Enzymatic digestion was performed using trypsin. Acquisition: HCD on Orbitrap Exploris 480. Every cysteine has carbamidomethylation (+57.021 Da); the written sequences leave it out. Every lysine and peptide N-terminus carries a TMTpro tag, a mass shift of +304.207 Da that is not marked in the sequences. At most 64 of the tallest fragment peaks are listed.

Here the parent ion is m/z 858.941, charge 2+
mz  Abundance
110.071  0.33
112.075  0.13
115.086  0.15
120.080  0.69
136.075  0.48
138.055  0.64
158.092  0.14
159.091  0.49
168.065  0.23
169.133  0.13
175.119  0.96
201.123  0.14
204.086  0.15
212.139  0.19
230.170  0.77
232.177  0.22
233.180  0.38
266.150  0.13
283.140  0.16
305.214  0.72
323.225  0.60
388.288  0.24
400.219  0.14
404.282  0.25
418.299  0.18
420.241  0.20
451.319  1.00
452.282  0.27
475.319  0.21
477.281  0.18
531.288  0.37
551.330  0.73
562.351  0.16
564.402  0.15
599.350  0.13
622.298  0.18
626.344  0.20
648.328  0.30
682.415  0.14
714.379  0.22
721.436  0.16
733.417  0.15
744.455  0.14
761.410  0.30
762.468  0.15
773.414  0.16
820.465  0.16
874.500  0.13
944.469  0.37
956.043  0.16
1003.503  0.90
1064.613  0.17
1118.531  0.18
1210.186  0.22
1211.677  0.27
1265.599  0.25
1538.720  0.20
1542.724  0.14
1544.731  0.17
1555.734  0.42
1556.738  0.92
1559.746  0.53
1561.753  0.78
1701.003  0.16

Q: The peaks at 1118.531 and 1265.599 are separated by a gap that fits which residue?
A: For a gap of 147.068, the match is phenylalanine (F), with residue mass 147.068.

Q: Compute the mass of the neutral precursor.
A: It comes to 1715.867 Da, via (m/z − 1.00728) × 2.

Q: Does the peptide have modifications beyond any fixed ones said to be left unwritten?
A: No, none to report.

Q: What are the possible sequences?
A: FFDTELENLER
Probability correct: 0.99

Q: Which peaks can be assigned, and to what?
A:
| m/z | ion |
|---|---|
| 175.119 | y1 |
| 1003.503 | y8 |
| 305.214 | intact tag |
| 120.080 | immonium F |
| 531.288 | y4 |
| 944.469 | b5 |
| 452.282 | b1 |
| 1265.599 | y10 |
| 714.379 | b3 |
| 1118.531 | y9 |
| 773.414 | y6 |
| 400.219 | y3-NH3 |
| 158.092 | y1-NH3 |
| 599.350 | b2 |

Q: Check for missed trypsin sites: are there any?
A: Zero missed sites.

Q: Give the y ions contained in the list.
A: y1, y4, y6, y8, y9 and y10.

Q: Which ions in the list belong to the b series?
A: b1, b2, b3 and b5.